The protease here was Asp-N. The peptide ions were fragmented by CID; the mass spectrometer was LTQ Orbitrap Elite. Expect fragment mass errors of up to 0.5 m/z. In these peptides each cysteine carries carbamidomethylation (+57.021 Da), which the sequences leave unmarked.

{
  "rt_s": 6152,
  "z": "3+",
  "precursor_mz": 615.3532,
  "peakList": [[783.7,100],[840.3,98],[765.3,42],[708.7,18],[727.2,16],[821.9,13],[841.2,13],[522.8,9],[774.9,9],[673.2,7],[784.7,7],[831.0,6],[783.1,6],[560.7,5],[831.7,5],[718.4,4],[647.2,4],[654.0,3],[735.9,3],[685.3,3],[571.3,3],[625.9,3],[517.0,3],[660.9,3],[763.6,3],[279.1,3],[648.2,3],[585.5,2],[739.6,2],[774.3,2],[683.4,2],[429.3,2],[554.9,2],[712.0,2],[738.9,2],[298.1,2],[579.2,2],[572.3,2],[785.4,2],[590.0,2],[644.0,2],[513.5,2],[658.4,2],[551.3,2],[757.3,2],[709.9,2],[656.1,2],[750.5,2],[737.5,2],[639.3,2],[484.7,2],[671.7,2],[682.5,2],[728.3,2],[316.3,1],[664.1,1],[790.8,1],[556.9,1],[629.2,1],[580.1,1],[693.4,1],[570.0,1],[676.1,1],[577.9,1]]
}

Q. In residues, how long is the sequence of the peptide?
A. A total of 17 residues.

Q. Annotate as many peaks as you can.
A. [(279.1, "y(2)"), (298.1, "b(3)-H2O"), (429.3, "b(4)"), (522.8, "y(9)²⁺ or b(15)³⁺"), (647.2, "b(6)"), (708.7, "y(13)²⁺"), (727.2, "b(14)²⁺"), (765.3, "y(14)²⁺"), (774.9, "b(15)-NH3²⁺ or b(15)-H2O²⁺"), (783.7, "b(15)²⁺"), (821.9, "y(15)²⁺"), (840.3, "b(16)²⁺")]

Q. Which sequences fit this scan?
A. DSIIAFGPKRVGPNILF
Posterior probability: 99%

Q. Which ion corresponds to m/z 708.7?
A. mz=708.7; ion=y(13)²⁺; description=the last 13 residues (AFGPKRVGPNILF), charge 2+

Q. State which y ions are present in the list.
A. y2, y13, y14 and y15.